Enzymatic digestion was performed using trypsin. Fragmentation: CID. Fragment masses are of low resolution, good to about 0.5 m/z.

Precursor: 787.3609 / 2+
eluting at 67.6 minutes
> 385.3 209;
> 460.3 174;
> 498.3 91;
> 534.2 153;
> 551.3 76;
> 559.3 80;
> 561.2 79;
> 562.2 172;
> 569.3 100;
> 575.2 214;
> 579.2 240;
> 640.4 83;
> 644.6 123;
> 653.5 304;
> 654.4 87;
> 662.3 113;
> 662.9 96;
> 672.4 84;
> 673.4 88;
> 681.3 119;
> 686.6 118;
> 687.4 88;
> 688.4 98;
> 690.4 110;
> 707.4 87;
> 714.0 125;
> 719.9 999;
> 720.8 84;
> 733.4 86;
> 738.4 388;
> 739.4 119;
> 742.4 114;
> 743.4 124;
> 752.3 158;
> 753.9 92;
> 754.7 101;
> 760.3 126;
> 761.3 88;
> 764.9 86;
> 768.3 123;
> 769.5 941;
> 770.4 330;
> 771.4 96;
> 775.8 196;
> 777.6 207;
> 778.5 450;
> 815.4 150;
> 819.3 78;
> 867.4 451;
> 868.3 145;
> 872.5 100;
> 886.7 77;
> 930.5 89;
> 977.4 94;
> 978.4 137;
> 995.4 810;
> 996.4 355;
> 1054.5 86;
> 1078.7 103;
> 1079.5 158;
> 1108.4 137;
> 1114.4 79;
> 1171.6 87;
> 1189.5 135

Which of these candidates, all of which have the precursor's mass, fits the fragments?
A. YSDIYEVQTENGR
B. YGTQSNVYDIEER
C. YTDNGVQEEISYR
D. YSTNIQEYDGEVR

Option D.

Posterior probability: 99%
Ions assigned: y8 995.4; y7 867.4; parent-H2O²⁺ 778.5; y6 738.4; y8+i 996.4; b5 579.2; y5 575.2; y4 460.3; b5-NH3 562.2; y7+i 868.3; y9 1108.4; y8-NH3 978.4; y6+i 739.4; y11²⁺ 662.3; b6-NH3 690.4; y8-H2O 977.4; y8²⁺ 498.3; b6 707.4; b10 1171.6; b5-H2O 561.2; b9 1114.4; b7-NH3 819.3; a5 551.3